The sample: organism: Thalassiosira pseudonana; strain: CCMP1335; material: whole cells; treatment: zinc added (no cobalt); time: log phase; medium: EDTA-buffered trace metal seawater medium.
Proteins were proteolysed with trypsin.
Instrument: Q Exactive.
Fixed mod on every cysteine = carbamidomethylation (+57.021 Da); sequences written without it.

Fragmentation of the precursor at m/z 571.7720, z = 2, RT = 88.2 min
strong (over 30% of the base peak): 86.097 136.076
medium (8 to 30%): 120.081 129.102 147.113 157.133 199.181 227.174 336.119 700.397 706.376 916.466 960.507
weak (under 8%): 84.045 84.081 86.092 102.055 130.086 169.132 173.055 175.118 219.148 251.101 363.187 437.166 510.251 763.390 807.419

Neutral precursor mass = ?
1141.529 Da = 2 × (m/z − 1.00728).

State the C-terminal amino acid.
K = lysine.

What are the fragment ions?
147.113 -> y1 | 363.187 -> y3 | 510.251 -> y4 | 706.376 -> y6 | 807.419 -> y7 | 173.055 -> b2 | 336.119 -> b3 | 437.166 -> b4 | 129.102 -> y1-H2O | 130.086 -> y1-NH3 | 84.081 -> imm(K-NH3) | 120.081 -> imm(F) | 136.076 -> imm(Y)

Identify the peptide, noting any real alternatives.
DGYTPVFTDK - high, 99%

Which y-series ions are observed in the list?
y1, y3, y4, y6 and y7.

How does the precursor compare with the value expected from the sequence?
Calculated m/z 571.7719 implies an error of +0.3 ppm.

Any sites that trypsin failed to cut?
There are none.